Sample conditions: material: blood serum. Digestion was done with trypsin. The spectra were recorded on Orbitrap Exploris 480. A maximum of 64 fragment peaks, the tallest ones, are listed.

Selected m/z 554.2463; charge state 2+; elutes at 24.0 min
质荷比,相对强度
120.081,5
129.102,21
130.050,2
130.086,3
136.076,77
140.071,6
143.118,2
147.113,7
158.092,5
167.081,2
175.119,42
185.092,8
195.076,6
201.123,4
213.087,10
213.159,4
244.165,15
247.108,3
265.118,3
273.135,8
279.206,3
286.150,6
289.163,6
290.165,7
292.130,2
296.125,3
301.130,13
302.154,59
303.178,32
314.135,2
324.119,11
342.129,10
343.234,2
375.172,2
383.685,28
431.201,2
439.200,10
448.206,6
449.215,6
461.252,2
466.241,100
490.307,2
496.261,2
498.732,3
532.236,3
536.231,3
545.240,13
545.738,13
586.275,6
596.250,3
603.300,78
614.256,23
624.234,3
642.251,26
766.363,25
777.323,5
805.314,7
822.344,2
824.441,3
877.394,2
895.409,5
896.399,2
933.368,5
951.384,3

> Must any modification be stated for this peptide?
Yes, namely cyclisation to pyroglutamate on the N-terminus.

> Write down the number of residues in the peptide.
It has 8 residues.

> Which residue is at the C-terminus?
Arginine, i.e. R.

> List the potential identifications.
[-17.0265]-QTEYHYQR (0.99)

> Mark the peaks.
  175.119 y1
  303.178 y2
  466.241 y3
  603.300 y4
  302.154 y4 2+
  766.363 y5
  383.685 y5 2+
  895.409 y6
  448.206 y6 2+
  498.732 y7 2+
  213.087 b2
  342.129 b3
  642.251 b5
  805.314 b6
  933.368 b7
  158.092 y1-NH3
  286.150 y2-NH3
  449.215 y3-NH3
  586.275 y4-NH3
  375.172 y5-NH3 2+
  877.394 y6-H2O
  439.200 y6-H2O 2+
  195.076 b2-H2O
  324.119 b3-H2O
  185.092 a2
  314.135 a3
  614.256 a5
  777.323 a6
  545.240 precursor-H2O 2+
  545.738 precursor-NH3 2+
  273.135 int. YH-CO
  292.130 int. YQ
  301.130 int. YH
  136.076 Imm-Y

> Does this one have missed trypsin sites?
None were missed.

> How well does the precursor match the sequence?
theoretical_mz=554.2463; error=-0.1 ppm.

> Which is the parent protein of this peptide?
Matrix metallopeptidase 30 (mmp30, A0A8C4EDA1), residues 467 to 474.